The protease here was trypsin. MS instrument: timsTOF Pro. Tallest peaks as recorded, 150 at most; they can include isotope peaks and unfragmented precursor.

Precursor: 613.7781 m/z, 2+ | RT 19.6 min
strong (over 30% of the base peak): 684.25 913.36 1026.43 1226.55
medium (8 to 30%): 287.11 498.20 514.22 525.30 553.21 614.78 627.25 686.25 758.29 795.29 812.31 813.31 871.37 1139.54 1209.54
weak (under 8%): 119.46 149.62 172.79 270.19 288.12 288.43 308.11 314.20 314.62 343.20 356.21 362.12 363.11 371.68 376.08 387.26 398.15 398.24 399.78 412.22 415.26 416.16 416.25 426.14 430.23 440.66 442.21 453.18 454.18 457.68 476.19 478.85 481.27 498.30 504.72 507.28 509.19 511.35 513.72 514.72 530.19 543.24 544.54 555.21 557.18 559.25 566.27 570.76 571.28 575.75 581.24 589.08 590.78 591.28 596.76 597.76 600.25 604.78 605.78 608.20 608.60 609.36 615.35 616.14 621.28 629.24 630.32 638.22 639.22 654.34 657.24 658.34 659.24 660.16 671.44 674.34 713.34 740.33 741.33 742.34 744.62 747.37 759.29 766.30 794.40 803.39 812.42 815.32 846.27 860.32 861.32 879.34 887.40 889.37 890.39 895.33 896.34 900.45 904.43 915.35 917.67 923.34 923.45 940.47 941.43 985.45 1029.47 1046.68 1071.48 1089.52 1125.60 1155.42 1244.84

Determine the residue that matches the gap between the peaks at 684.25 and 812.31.
The step is 128.06; glutamine (Q) has residue mass 128.06 and matches it.

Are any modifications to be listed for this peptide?
No, there is none to report.

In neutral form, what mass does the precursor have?
Result 1225.542 Da; calc: (m/z − 1.00728) × 2.

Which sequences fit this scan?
{"SLLTQMHEMH": "confident"}

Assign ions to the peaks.
1226.55 is parent; 913.36 is y7; 1026.43 is y8; 684.25 is y5; 812.31 is y6; 553.21 is y4; 795.29 is y6-NH3; 525.30 is b5-H2O; 1139.54 is y9; 498.20 is int. TQMH; 287.11 is y2; 813.31 is y6 13C; 895.33 is y7-H2O; 504.72 is y8-H2O++; 314.20 is b3; 604.78 is parent-H2O++; 513.72 is y8++; 896.34 is y7-H2O 13C; 288.12 is y2 13C; 398.15 is y3-H2O; 415.26 is b4; 387.26 is a4; 940.47 is b8; 416.16 is y3; 794.40 is b7-NH3; 1071.48 is b9; 674.34 is b6

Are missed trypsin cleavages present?
No missed cleavages.

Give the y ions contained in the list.
y2, y3, y4, y5, y6, y7, y8 and y9.

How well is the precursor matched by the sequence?
The error is -13.6 ppm relative to the theoretical m/z of 613.7865.

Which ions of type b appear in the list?
b3, b4, b6, b8 and b9.